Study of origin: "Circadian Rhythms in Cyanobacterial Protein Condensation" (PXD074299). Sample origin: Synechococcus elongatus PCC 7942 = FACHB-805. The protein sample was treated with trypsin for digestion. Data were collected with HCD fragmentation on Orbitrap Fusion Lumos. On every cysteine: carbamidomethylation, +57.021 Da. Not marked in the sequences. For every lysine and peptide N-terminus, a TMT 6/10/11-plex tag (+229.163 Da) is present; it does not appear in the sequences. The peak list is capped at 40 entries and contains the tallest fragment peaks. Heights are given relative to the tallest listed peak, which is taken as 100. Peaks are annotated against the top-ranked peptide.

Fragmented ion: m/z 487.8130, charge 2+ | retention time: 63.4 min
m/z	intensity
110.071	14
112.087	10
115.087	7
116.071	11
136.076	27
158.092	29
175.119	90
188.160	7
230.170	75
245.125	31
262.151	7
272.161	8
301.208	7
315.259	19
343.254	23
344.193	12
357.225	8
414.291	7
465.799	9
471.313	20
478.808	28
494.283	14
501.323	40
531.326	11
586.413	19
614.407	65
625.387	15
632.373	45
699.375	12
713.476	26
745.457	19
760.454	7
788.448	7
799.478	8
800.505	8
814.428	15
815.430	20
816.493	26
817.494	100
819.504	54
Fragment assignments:
immonium R-NH3: 112.087
y1-NH3: 158.092
y1: 175.119
tag ion: 230.170
y2-NH3: 245.125
y2: 262.151
TGI internal: 272.161
a1: 315.259
b1: 343.254
y3-NH3: 344.193
prec-H2O(2+): 478.808
b3: 501.323
y5: 531.326
a4: 586.413
b4: 614.407
y6: 632.373
b5: 713.476
b6: 800.505
ID: ITGIVSR (very high, 99%)
PTMs: only the fixed ones
Chemical formula: C40[13C]4H80N11[15N]O12
Precursor mass error: -0.9 ppm
Share of listed intensity explained: 57%
Backbone bonds with an ion: 6 of 6
Neutral mass: 973.611 Da